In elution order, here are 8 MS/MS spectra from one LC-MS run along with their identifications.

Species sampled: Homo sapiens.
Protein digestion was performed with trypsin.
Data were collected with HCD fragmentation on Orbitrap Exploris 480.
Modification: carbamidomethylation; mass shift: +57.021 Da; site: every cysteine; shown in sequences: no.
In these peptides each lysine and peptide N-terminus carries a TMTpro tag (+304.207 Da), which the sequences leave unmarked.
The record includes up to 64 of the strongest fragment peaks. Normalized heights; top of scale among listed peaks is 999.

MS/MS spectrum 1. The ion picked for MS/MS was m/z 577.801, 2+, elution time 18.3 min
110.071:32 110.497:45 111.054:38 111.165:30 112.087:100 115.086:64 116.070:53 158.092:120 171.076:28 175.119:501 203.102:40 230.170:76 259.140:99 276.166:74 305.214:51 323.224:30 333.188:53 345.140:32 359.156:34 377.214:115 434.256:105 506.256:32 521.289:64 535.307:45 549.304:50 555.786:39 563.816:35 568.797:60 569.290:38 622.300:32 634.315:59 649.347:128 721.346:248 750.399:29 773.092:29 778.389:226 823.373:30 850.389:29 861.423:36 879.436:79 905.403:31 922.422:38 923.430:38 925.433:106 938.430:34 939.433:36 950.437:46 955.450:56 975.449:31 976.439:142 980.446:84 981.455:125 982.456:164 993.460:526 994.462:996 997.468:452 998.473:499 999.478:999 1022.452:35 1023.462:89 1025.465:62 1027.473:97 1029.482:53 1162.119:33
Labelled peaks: 175.12 is y1; 721.35 is y6; 778.39 is b4; 649.35 is b3; 158.09 is y1-NH3; 377.21 is y3; 434.26 is b1; 112.09 is R-NH3 immonium; 259.14 is y2-NH3; 879.44 is b5; 276.17 is y2; 521.29 is b2; 568.80 is prec-H2O++; 634.32 is y5; 305.21 is whole tag; 569.29 is prec-NH3++; 861.42 is b5-H2O; 359.16 is QET internal; 345.14 is SQE internal; 506.26 is y4; 750.40 is a4
Candidate sequences:
1) ESQETTR (99%)
Elemental formula: C40[13C]7H80N12[15N]2O19
Bonds covered: 6 of 6
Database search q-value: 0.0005
Taxon: Homo sapiens

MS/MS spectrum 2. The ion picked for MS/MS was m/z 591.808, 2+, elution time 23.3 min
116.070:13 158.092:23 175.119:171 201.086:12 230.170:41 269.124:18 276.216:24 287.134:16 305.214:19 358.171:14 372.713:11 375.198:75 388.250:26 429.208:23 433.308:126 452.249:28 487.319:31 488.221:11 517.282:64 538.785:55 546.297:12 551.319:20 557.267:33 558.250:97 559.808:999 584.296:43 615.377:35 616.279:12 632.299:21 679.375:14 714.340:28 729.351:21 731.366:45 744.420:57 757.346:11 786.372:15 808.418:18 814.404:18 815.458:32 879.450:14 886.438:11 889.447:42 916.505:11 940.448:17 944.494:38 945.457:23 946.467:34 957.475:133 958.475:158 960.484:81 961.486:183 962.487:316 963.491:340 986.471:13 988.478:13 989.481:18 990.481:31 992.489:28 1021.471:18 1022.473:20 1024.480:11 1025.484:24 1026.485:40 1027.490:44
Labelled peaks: 559.81 is prec-CH4SO++; 175.12 is y1; 375.20 is y3; 744.42 is b4-CH4SO; 731.37 is y6; 944.49 is b6-CH4SO; 615.38 is b3-CH4SO; 815.46 is b5-CH4SO; 487.32 is b2-CH4SO; 990.48 is b6-H2O; 452.25 is b1; 714.34 is y6-NH3; 158.09 is y1-NH3; 632.30 is y5; 551.32 is b2; 305.21 is whole tag; 808.42 is b4; 287.13 is y2-NH3; 679.38 is b3; 879.45 is b5; 358.17 is y3-NH3
Candidate sequences:
1) M[Oxidation]VQEAER (90%)
Elemental formula: C42[13C]7H84N12[15N]2O17S
Bonds covered: 6 of 6
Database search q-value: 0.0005
Taxon: Homo sapiens

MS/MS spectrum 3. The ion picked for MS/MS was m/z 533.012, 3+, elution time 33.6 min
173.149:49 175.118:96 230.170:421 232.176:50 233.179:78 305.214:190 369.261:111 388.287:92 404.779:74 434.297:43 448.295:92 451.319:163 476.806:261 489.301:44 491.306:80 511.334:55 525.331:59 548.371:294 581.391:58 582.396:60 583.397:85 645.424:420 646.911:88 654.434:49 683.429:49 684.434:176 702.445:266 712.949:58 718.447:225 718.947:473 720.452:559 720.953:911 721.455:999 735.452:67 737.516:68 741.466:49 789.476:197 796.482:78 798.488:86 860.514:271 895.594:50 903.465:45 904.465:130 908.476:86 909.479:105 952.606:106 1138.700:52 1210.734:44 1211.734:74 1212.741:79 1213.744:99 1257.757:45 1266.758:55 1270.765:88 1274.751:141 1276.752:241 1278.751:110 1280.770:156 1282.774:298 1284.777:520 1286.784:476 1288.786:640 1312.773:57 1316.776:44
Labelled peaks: 645.42 is y3; 548.37 is y2; 860.51 is y6; 702.45 is y4; 476.81 is b4++; 789.48 is y5; 305.21 is whole tag; 684.43 is y4-H2O; 451.32 is y1; 369.26 is b1++; 952.61 is b4; 448.30 is b3++; 404.78 is b2++; 737.52 is b1; 525.33 is b5++
Candidate sequences:
1) KASGPPK (99%)
Elemental formula: C54[13C]21H128N12[15N]6O18
Bonds covered: 6 of 6
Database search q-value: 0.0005
Taxon: Homo sapiens

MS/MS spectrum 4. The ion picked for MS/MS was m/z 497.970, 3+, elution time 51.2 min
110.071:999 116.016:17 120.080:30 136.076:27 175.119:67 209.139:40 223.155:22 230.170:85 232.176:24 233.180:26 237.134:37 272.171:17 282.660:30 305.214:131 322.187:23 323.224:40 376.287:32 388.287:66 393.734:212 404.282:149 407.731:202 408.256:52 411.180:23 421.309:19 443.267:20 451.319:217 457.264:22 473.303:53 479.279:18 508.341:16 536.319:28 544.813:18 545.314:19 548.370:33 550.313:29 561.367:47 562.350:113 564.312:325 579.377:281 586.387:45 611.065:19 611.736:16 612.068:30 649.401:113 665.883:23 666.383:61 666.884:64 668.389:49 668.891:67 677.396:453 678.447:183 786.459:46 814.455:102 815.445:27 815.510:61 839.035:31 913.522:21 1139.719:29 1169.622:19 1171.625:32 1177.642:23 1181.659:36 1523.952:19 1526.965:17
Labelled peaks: 110.07 is H immonium; 677.40 is b3; 564.31 is b2; 579.38 is y2; 451.32 is y1; 407.73 is b4++; 678.45 is y3; 404.28 is b1; 305.21 is whole tag; 562.35 is y2-NH3; 649.40 is a3; 814.46 is b4; 815.51 is y4; 408.26 is y4++; 561.37 is y2-H2O; 786.46 is a4; 209.14 is HV-CO internal; 237.13 is HV internal; 376.29 is a1; 536.32 is a2; 411.18 is CLH internal; 457.26 is b5++; 913.52 is b5; 545.31 is y6++ 13C; 544.81 is y6++
Candidate sequences:
1) VCLHVQK (99%)
Elemental formula: C54[13C]14H116N14[15N]4O16S
Bonds covered: 6 of 6
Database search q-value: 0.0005
Taxon: Homo sapiens

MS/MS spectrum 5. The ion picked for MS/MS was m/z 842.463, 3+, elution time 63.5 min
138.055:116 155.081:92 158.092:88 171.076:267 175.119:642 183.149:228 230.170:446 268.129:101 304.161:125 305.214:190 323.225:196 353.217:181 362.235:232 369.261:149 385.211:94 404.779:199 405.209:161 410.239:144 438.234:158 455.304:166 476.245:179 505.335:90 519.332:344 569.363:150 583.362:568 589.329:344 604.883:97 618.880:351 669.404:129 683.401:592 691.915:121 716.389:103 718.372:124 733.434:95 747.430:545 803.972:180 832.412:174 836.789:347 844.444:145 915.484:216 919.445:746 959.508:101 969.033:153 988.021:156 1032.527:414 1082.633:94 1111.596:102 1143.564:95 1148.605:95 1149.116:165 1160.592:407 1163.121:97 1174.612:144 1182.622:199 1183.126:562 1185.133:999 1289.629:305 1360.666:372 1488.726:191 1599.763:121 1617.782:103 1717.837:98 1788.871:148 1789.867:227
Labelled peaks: 919.45 is y8; 175.12 is y1; 683.40 is b7++; 583.36 is b5++; 747.43 is b8++; 1032.53 is y9; 1160.59 is y10; 1360.67 is y12; 618.88 is b6++; 836.79 is prec-NH3+++; 589.33 is y5; 519.33 is b4++; 1289.63 is y11; 1789.87 is y16 13C; 404.78 is b2++; 1488.73 is y13; 305.21 is whole tag; 803.97 is b9++; 476.25 is y4; 832.41 is y7; 455.30 is b3++; 405.21 is y3; 969.03 is b12++; 369.26 is b1++; 1788.87 is y16; 304.16 is y2; 718.37 is y6; 1599.76 is y14-NH3; 1717.84 is y15; 1143.56 is y10-NH3; 158.09 is y1-NH3
Candidate sequences:
1) KATQQAEQLSNELATER (99%)
Elemental formula: C94[13C]14H183N27[15N]4O37
Bonds covered: 16 of 16
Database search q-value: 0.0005
Taxon: Homo sapiens

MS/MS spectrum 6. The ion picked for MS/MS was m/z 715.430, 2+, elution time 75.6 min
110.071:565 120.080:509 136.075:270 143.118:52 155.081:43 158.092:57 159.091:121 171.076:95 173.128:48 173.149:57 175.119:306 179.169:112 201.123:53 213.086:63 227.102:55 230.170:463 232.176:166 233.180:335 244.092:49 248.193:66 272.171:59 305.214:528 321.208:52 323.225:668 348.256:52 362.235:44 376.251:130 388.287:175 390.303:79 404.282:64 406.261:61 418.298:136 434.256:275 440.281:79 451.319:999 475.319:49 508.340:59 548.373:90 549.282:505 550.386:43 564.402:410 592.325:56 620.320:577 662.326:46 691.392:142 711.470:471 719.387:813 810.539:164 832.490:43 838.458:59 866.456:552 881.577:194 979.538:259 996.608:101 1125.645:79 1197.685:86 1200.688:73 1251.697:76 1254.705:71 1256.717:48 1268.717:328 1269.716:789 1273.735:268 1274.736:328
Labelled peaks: 451.32 is y1; 719.39 is b4; 620.32 is b3; 866.46 is b5; 305.21 is whole tag; 120.08 is F immonium; 549.28 is b2; 711.47 is y3; 564.40 is y2; 434.26 is b1; 979.54 is b6; 881.58 is y5; 810.54 is y4; 691.39 is a4; 996.61 is y6; 406.26 is a1; 838.46 is a5; 592.33 is a3
Candidate sequences:
1) EDAVFLK (99%)
Elemental formula: C54[13C]14H110N10[15N]4O18
Bonds covered: 6 of 6
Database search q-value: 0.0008
Taxon: Homo sapiens

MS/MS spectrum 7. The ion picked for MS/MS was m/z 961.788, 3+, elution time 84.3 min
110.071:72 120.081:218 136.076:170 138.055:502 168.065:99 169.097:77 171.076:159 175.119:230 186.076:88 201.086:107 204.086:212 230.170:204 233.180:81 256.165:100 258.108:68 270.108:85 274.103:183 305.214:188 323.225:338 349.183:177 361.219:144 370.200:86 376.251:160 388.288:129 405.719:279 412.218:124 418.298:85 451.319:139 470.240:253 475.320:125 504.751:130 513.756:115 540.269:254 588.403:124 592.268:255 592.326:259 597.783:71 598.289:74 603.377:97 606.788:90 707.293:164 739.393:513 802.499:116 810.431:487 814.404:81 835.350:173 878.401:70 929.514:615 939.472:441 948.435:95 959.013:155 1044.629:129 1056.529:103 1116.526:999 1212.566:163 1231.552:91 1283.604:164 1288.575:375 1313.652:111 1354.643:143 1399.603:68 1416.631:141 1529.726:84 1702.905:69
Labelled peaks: 1116.53 is y11; 739.39 is b4; 810.43 is b5; 939.47 is b6; 1288.58 is y13; 592.33 is b3; 592.27 is y6; 175.12 is y1; 120.08 is F immonium; 305.21 is whole tag; 274.10 is SAD internal; 349.18 is y3; 835.35 is y8; 707.29 is y7; 1283.60 is b10; 1212.57 is b9; 1354.64 is b11; 1416.63 is y14; 201.09 is AE internal; 256.17 is AAL internal; 948.44 is y9; 1231.55 is y12; 270.11 is GDP internal; 1529.73 is y15; 169.10 is PA internal; 1399.60 is y14-NH3; 258.11 is ADA internal
Candidate sequences:
1) GTEFAESADAALQGDPALQDAGDSSR (99%)
Elemental formula: C113[13C]7H188N32[15N]2O48
Bonds covered: 17 of 25
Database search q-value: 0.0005
Taxon: Homo sapiens

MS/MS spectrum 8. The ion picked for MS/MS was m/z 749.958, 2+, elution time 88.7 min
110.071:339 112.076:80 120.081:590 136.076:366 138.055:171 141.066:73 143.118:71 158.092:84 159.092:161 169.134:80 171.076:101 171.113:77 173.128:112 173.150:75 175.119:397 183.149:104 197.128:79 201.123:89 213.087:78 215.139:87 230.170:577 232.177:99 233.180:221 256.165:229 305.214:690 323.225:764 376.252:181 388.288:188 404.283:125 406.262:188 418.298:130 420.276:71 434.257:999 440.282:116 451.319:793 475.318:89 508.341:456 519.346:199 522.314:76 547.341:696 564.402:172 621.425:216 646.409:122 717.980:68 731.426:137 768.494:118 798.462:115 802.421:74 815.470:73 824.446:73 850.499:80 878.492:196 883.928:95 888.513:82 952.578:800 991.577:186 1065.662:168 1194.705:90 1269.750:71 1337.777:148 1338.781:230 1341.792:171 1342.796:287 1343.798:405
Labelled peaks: 434.26 is b1; 952.58 is y6; 451.32 is y1; 547.34 is b2; 305.21 is whole tag; 120.08 is F immonium; 508.34 is y2; 621.43 is y3; 519.35 is a2; 878.49 is b5; 406.26 is a1; 991.58 is b6; 1065.66 is y7; 731.43 is b4; 768.49 is y4; 850.50 is a5; 171.11 is LG internal; 143.12 is LG-CO internal
Candidate sequences:
1) ELPSFLGK (99%)
Elemental formula: C58[13C]14H117N11[15N]4O18
Bonds covered: 6 of 7
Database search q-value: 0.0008
Taxon: Homo sapiens